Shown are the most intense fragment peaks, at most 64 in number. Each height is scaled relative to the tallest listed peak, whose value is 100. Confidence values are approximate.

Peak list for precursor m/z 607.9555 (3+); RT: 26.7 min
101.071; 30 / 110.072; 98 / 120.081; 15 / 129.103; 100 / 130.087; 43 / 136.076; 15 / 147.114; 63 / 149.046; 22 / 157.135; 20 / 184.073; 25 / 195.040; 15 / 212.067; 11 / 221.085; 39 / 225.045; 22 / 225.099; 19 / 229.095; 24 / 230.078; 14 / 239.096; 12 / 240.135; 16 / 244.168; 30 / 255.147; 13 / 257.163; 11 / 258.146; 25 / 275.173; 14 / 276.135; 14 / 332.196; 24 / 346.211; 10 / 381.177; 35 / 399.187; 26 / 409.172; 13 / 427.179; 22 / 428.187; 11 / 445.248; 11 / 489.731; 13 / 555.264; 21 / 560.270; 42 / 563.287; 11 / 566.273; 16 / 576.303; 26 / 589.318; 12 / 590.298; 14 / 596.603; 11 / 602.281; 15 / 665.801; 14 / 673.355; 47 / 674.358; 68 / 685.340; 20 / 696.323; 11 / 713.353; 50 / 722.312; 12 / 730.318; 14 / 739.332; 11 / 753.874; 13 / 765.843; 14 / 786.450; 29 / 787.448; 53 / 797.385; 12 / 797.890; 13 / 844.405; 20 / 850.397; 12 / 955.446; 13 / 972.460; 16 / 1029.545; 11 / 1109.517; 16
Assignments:
y1 +K: 147.114
y2 +Q: 275.173
y3 +A: 346.211
y5 +TE: 576.303
y6 +H: 713.353
y7 +M: 844.405
y8 +Q: 972.460
y9 +H: 1109.517
y9++: 555.264
y11++ +LF: 685.340
y12++ +H: 753.874
y13++ +S: 797.385
b2 +NN: 229.095
b5 +SHL: 566.273
b7 +FH: 850.397
b8++ +Q: 489.731
y1-H2O: 129.103
y1-NH3: 130.087
y2-H2O: 257.163
y2-NH3: 258.146
y8-NH3: 955.446
b2-NH3: 212.067
b6-NH3: 696.323
b11-NH3++: 665.801
b12-NH3++: 730.318
b13-NH3++: 765.843
parent-NH3+++: 602.281
int(SH): 225.099
Imm-Q: 101.071
Imm-H: 110.072
Imm-F: 120.081
y13++ isotope: 797.890
Candidates:
- NNSHLFHQMHTEAQK	confident, 99%
Modifications: none; Theoretical neutral mass: 1820.8376 Da; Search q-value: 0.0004; Source protein: Dihydrolipoyl dehydrogenase, mitochondrial (LPD1, P09624); Organism: Saccharomyces cerevisiae; Precursor neutral mass: 1820.845 Da; Cleavage: one end was not made by the enzyme

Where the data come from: The sample was sourced from Saccharomyces cerevisiae. Conditions of this sample: material: mitochondria; genotype: wild type; method: Orbitrap Exploris 480, DDA positive mode. Proteins were digested with trypsin. Method used for fragmentation: HCD.